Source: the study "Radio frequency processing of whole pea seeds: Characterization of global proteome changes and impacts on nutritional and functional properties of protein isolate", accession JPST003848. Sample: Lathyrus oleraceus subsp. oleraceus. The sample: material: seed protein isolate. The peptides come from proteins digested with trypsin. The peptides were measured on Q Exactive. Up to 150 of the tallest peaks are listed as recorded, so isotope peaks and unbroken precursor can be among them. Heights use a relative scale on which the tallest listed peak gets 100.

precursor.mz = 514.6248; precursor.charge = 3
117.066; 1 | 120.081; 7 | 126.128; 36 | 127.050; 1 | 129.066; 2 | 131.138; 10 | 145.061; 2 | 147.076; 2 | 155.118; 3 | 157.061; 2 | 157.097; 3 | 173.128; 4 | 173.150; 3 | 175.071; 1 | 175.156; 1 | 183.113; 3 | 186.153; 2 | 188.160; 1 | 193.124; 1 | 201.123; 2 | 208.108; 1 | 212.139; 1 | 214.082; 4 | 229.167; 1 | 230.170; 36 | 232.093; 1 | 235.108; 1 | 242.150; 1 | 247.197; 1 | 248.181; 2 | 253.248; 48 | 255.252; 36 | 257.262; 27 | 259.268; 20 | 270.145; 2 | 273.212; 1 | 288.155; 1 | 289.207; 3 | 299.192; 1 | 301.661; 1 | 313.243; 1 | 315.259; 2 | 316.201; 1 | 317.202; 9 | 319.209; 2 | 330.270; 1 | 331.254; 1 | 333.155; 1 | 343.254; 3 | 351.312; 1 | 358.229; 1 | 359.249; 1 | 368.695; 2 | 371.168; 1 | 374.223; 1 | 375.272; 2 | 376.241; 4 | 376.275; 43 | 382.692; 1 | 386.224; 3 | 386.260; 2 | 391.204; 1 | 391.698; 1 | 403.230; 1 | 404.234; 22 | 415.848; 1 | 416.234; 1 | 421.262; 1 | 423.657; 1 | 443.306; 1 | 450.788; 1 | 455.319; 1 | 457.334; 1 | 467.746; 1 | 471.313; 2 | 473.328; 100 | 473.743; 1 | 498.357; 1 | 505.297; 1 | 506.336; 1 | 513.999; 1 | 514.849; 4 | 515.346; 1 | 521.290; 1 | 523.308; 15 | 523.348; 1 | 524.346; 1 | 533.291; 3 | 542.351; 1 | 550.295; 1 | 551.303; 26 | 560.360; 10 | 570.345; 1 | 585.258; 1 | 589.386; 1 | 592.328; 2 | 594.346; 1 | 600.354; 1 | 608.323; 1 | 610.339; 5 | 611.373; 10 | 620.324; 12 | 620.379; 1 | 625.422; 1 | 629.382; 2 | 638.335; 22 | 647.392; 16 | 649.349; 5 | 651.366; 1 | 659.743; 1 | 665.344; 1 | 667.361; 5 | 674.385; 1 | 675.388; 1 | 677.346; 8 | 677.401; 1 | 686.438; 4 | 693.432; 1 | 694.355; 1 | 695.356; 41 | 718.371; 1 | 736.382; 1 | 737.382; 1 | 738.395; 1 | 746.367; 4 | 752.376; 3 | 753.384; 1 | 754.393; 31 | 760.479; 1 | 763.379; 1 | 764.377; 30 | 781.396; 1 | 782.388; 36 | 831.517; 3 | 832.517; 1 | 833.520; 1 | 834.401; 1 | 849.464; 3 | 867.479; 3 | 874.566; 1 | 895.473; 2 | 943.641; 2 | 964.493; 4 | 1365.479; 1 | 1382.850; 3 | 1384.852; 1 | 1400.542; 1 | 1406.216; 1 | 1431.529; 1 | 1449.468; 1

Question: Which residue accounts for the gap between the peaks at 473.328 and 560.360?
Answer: That is a gap of 87.032, so it matches serine (S) (residue mass 87.032).

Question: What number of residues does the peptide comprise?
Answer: Its length is 11 residues.

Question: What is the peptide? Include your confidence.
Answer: [TMT6plex]-SSFSGSLSSPK[TMT6plex]
Confidence in the match: 99%
Not ruled out: none in contention

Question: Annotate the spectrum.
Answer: y1 +K[TMT6plex] at 376.275, y2 +P at 473.328, y3 +S at 560.360, y4 +S at 647.392, y5 +L at 760.479, b1 +[TMT6plex]-S at 317.202, b2 +S at 404.234, b3 +F at 551.303, b4 +S at 638.335, b5 +G at 695.356, b6 +S at 782.388, b7 +L at 895.473, y1-NH3 at 359.249, y2-H2O at 455.319, y3-H2O at 542.351, y4-H2O at 629.382, b2-H2O at 386.224, b3-H2O at 533.291, b4-H2O at 620.324, b5-H2O at 677.346, b6-H2O at 764.377, b8-H2O at 964.493, a1 at 289.207, a2 at 376.241, a3 at 523.308, a4 at 610.339, a5 at 667.361, a6 at 754.393, a7 at 867.479, int SG-CO at 117.066, int SG-H2O at 127.050, int SG at 145.061, int SS-CO at 147.076, int SS-H2O at 157.061, int SL-CO at 173.128, int SS at 175.071, int SL-H2O at 183.113, int SL at 201.123, int SGS-H2O at 214.082, int SGS at 232.093, int SF at 235.108, int SLS-H2O at 270.145, int SLS at 288.155, immonium F at 120.081, intact tag at 230.170, reporter ion at 126.128, reporter ion at 131.138